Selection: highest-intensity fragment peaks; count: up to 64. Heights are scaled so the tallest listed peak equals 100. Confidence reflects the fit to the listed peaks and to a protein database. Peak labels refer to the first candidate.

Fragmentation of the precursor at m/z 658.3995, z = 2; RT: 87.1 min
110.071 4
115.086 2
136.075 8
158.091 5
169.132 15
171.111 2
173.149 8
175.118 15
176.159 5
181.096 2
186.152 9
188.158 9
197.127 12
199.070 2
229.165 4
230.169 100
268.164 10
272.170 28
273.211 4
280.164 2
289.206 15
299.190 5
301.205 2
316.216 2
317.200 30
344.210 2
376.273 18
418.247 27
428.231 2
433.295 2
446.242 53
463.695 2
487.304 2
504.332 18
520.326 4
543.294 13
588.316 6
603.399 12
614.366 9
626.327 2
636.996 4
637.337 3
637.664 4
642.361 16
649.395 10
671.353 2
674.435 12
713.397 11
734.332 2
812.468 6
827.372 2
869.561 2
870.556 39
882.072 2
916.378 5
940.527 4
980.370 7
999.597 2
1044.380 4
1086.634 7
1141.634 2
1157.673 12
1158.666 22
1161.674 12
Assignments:
| m/z | ion |
|---|---|
| 376.273 | y1 +K[TMT6plex] |
| 504.332 | y2 +Q |
| 603.399 | y3 +V |
| 674.435 | y4 +A |
| 870.556 | y6 +PV |
| 999.597 | y7 +E |
| 317.200 | b1 +[TMT6plex]-S |
| 446.242 | b2 +E |
| 543.294 | b3 +P |
| 642.361 | b4 +V |
| 713.397 | b5 +A |
| 812.468 | b6 +V |
| 940.527 | b7 +Q |
| 487.304 | y2-NH3 |
| 428.231 | b2-H2O |
| 289.206 | a1 |
| 418.247 | a2 |
| 614.366 | a4 |
| 649.395 | precursor-H2O++ |
| 169.132 | internal-PV-CO |
| 171.111 | internal-VA |
| 197.127 | internal-PV |
| 268.164 | internal-PVA |
| 230.169 | tag ion |
Rank 1: [TMT6plex]-SEPVAVQK[TMT6plex]
Conf.: 0.99
Share of listed intensity explained: 66%
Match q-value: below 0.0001
Neutral mass: 1314.784 Da
Residues whose order the peaks leave open: none

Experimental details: Organisms in this study: Mus musculus and Rattus norvegicus. Digestion protease: trypsin. Instrument of acquisition: Q Exactive HF.